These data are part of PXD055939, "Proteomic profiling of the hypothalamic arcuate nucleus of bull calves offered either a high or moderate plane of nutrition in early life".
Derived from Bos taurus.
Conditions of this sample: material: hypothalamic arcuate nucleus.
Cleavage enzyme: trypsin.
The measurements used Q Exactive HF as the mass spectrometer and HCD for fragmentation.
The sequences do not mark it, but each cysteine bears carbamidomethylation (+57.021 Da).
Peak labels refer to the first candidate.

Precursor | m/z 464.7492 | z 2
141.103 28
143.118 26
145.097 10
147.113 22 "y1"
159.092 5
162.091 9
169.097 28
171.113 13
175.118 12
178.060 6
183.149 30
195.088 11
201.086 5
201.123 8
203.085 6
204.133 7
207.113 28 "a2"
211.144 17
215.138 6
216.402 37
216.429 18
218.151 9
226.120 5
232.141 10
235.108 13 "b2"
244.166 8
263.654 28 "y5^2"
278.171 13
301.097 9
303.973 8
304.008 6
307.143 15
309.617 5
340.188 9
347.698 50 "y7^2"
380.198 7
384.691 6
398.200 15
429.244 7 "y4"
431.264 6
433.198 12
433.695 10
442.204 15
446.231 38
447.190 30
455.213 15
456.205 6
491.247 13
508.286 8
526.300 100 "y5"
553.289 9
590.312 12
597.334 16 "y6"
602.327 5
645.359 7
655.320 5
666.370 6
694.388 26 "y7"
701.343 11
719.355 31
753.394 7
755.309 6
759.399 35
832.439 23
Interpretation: FSPAPPANK [0.98]
Calculated mass: 927.4814 Da
Backbone bonds with an ion: 5 of 8
Organism: Bos taurus
Order not shown by the fragments: F1-S2, P6-N8